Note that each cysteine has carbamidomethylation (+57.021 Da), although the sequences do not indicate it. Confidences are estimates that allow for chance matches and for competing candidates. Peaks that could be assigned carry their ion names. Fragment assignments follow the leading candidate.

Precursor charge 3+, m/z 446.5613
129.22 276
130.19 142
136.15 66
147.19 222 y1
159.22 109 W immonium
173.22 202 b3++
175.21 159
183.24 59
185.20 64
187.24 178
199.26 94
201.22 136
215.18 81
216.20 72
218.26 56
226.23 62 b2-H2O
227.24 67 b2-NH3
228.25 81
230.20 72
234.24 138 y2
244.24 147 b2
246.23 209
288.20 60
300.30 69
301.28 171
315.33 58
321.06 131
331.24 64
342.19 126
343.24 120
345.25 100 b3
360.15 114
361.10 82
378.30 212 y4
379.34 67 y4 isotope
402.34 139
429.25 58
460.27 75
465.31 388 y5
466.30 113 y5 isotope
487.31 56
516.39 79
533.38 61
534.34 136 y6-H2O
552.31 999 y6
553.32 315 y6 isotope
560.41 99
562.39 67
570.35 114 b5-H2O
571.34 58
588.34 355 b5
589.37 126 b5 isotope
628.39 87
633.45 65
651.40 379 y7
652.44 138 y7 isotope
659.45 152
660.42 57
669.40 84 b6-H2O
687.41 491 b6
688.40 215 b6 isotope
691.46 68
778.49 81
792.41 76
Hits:
#1 KDTWGVVSSGSSK (firm)
Modifications: none; Matched intensity: 56%; Cleavages seen: 9 of 12; Protein match: Titin (TTN, Q8WZ42); Protein positions: 18575-18587; Measured neutral mass: 1336.662 Da; Order not fixed by the main ion series: K1-D2, W4-G5, G10-S11

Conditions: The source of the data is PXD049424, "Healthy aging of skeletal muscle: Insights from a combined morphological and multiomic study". The sample was taken from Homo sapiens. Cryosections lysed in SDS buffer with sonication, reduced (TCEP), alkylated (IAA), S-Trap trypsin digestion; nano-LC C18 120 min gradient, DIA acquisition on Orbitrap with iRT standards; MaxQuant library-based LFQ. Conditions of this sample: material: skeletal muscle biopsy; clinical group: healthy (no neuromuscular disorder); extract: whole tissue protein lysate, tryptic digest. Cleavage enzyme: trypsin. Mass spectrometer: Orbitrap Fusion Lumos. Fragmentation method: HCD. The fragment scans are low resolution (about ±0.5 m/z).